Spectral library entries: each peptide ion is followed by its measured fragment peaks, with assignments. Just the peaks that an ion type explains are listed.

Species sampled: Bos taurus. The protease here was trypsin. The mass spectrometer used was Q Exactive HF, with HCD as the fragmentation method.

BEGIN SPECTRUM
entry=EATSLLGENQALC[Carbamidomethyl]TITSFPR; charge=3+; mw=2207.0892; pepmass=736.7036
x=175.119, i=241, annotation=y1
x=185.127, i=166, annotation=internal AL
x=272.172, i=295, annotation=y2
x=419.239, i=192, annotation=y3
x=484.239, i=312, annotation=b5-H2O
x=506.272, i=395, annotation=y4
x=597.324, i=245, annotation=b6-H2O
x=607.321, i=999, annotation=y5
x=615.328, i=209, annotation=b6
x=720.401, i=232, annotation=y6
x=821.447, i=466, annotation=y7
x=981.477, i=740, annotation=y8
x=1165.591, i=201, annotation=y10
END SPECTRUM
Conf.: firm

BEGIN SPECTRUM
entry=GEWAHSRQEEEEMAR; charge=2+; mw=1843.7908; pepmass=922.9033
x=158.094, i=109, annotation=y1-NH3
x=159.092, i=201, annotation=immonium W
x=175.119, i=934, annotation=y1
x=246.157, i=105, annotation=y2
x=373.154, i=138, annotation=b3
x=377.195, i=561, annotation=y3
x=506.235, i=492, annotation=y4
x=553.251, i=151, annotation=a5
x=581.251, i=201, annotation=b5
x=635.287, i=480, annotation=y5
x=734.808, i=203, annotation=b12^2+
x=764.324, i=312, annotation=y6
x=800.334, i=90, annotation=b13^2+
x=824.381, i=117, annotation=b7
x=829.870, i=918, annotation=y13^2+
x=913.909, i=389, annotation=precursor-H2O^2+
x=914.388, i=999, annotation=precursor-NH3^2+
x=1021.441, i=158, annotation=y8
x=1081.480, i=252, annotation=b9
x=1210.527, i=248, annotation=b10
x=1247.540, i=141, annotation=y10-NH3
x=1339.574, i=405, annotation=b11
x=1468.599, i=306, annotation=b12
x=1670.695, i=191, annotation=b14
END SPECTRUM
Conf.: firm